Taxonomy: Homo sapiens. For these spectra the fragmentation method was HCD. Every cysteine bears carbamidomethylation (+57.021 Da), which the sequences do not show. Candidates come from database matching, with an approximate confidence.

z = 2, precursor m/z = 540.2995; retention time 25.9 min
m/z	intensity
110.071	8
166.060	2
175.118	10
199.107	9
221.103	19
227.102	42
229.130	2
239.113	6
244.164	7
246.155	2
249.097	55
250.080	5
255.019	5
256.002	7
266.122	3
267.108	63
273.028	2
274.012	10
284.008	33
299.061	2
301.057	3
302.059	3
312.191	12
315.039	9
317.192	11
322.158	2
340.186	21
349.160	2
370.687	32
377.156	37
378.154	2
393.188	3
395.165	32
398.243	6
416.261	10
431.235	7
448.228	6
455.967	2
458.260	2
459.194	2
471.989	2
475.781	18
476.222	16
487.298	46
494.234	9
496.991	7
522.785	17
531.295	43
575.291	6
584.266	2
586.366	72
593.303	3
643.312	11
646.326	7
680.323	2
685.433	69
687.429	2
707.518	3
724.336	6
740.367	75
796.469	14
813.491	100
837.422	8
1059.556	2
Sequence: EHQVVAVAAR 99%
Molecular formula: C46H78N16O14; Calculated mass: 1078.5883 Da; Precursor mass error: -3.6 ppm; Intensity explained: 62%; Backbone bonds with an ion: 9 of 9; From protein: Trans-1,2-dihydrobenzene-1,2-diol dehydrogenase (DHDH, Q9UQ10); Protein positions: 28-37; Species: Homo sapiens; Measured neutral mass: 1078.584 Da
What each peak is: 110.071 = imm H, 175.118 = y1, 229.130 = y2-17, 239.113 = a2, 246.155 = y2, 249.097 = b2-18, 266.122 = internal-HQ, 267.108 = b2, 317.192 = y3, 377.156 = b3-18, 395.165 = b3, 416.261 = y4, 475.781 = y9^2, 476.222 = b4-18, 487.298 = y5, 494.234 = b4, 531.295 = precursor-18^2, 575.291 = b5-18, 586.366 = y6, 593.303 = b5, 646.326 = b6-18, 685.433 = y7, 796.469 = y8-17, 813.491 = y8